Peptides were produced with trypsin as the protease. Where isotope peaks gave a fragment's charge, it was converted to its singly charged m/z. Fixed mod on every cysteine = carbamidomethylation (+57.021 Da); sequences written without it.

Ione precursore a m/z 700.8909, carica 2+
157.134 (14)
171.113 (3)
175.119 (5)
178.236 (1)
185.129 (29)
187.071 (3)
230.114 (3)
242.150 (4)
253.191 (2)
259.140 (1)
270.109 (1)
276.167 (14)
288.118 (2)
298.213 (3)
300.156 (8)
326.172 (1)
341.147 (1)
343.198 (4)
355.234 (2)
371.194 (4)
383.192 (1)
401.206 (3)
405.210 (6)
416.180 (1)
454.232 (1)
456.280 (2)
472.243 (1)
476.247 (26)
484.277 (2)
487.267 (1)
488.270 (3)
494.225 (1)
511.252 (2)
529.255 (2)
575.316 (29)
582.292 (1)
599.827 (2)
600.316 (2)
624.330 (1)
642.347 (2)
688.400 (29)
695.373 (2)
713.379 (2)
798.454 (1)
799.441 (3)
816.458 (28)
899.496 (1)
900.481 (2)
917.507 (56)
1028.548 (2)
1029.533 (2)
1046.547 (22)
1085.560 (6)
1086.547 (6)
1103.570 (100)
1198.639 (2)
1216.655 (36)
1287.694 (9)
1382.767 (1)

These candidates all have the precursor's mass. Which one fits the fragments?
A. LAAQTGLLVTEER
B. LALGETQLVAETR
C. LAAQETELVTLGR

Option B: LALGETQLVAETR.

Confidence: 99%
Annotated peaks: a2 (157.134), int. LG (171.113), y1 (175.119), b2 (185.129), int. GE (187.071), int. TQ (230.114), int. QL (242.150), y2-NH3 (259.140), int. GET-H2O (270.109), y2 (276.167), int. GET (288.118), b3 (298.213), int. LGE (300.156), int. TQL (343.198), b4 (355.234), int. ALGE (371.194), int. LGET (401.206), y3 (405.210), int. GETQ (416.180), a5 (456.280), int. ETQL (472.243), y4 (476.247), b5 (484.277), y5 (575.316), y11-H2O 2+ (599.827), y11-NH3 2+ (600.316), y6 (688.400), b7-H2O (695.373), b7 (713.379), y7-H2O (798.454), y7 (816.458), y8-H2O (899.496), y8-NH3 (900.481), y8 (917.507), y9 (1046.547), y10-H2O (1085.560), y10-NH3 (1086.547), y10 (1103.570), y11-H2O (1198.639), y11 (1216.655), y12 (1287.694)